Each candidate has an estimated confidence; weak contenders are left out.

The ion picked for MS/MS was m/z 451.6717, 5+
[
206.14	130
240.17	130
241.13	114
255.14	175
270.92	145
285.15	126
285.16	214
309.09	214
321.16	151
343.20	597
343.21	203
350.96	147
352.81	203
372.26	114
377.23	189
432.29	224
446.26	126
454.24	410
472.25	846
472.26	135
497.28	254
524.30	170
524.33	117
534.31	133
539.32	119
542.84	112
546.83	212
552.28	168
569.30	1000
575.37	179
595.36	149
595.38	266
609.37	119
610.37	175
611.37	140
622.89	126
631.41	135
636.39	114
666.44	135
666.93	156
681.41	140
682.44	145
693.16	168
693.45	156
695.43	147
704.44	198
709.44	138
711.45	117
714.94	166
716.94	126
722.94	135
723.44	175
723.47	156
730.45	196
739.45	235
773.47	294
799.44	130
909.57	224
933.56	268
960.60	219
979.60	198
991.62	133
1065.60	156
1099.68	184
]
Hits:
* PAATRPLAAAIRPVATKPEAPR, 90%
Modifications: none; Molecular formula: C100H172N32O27; Mass error: +6.7 ppm; Share of listed intensity explained: 30%; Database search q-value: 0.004; Protein: Collagen alpha-3(VI) chain (Col6a3, E9PWQ3); Protein's organism: Mus musculus; Neutral mass: 2253.322 Da
Assignments: 343.21 -> y3 | 472.25 -> y4 | 569.30 -> y5 | 285.16 -> y5++ | 1065.60 -> y10 | 611.37 -> y11++ | 497.28 -> b5 | 595.36 -> b12++ | 255.14 -> y2-NH3 | 454.24 -> y4-H2O | 552.28 -> y5-NH3 | 524.30 -> y10-H2O++

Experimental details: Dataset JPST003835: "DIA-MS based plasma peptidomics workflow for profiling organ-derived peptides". Species sampled: Mus musculus. Endogenous peptide extraction from mouse plasma (6 µL equivalent) and organs (400 µg equivalent); timsTOF HT LC-MS with DDA and DIA acquisition; some liver DDA runs compare precursor charge ranges 1-5 and 2-5. Recorded for this sample: material: plasma; extract: endogenous peptide extract. Digestion: none; peptides measured without protease treatment. Instrument used: timsTOF HT.